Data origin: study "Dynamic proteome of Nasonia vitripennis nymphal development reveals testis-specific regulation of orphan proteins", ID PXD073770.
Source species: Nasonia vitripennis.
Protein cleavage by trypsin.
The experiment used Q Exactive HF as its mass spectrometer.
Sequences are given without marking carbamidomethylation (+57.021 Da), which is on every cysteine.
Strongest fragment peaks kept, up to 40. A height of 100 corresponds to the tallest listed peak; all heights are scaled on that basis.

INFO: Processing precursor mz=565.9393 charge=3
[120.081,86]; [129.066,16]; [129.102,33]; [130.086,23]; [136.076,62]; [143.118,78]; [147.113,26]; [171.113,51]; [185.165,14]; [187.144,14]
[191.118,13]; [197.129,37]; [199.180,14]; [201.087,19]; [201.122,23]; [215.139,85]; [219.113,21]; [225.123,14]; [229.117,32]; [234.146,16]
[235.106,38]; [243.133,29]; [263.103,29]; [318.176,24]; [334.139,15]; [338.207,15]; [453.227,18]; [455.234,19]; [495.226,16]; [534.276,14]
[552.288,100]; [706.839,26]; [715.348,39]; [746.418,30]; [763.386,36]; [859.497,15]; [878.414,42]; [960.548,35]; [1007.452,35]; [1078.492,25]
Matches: {"ELLDFAEYYPHGNK": "99%"}
Molecular formula: C79H110N18O24
Theoretical neutral mass: 1694.7940 Da
Precursor mass error: +1.2 ppm
Bonds covered: 9 of 13
Protein's organism: Nasonia vitripennis
Observed mass: 1694.796 Da
Residues the ladder does not order: E1-L2, L3-F5, G12-N13
Peak assignments: 147.113 y1 +K; 318.176 y3 +GN; 455.234 y4 +H; 552.288 y5 +P; 715.348 y6 +Y; 878.414 y7 +Y; 1007.452 y8 +E; 1078.492 y9 +A; 243.133 b2 +EL; 129.102 y1-H2O; 130.086 y1-NH3; 495.226 y8-H2O(2+); 225.123 b2-H2O; 338.207 b3-H2O; 453.227 b4-H2O; 215.139 a2; 191.118 int FA-CO; 201.087 int AE; 201.122 int LD-CO; 219.113 int FA; 229.117 int LD; 235.106 int DF-CO; 263.103 int DF; 334.139 int DFA; 120.081 imm(F); 136.076 imm(Y)